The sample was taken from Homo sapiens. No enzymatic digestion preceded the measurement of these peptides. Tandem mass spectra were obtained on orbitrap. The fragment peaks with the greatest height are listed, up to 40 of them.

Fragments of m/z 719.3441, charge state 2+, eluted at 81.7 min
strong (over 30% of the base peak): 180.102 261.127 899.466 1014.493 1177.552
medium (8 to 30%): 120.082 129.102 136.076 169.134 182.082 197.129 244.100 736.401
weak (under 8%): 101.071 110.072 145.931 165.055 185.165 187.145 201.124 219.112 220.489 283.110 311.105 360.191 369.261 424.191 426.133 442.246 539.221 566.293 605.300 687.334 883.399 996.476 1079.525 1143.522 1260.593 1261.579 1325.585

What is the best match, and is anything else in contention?
IM[Oxidation]YDYGLRDLY
Confidence: 99%
Alternatives: none found

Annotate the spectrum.
y9 at 1177.552, y7 at 899.466, y8 at 1014.493, b2 at 261.127, imm(Y) at 136.076, y6 at 736.401, b2-CH4SO at 197.129, y1 at 182.082, y10-CH4SO at 1260.593, y4 at 566.293, int. M[Oxidation]YD at 426.133, int. M[Oxidation]Y-CO at 283.110, y8-H2O at 996.476, int. M[Oxidation]Y at 311.105, b9-CH4SO at 1079.525, b9 at 1143.522, b3 at 424.191, b4 at 539.221, y6-NH3²⁺ at 360.191

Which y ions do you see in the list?
y1, y4, y6, y7, y8 and y9.

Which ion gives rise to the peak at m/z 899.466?
That's y7 at m/z 899.466, in other words the last 7 residues (YGLRDLY), charge 1+.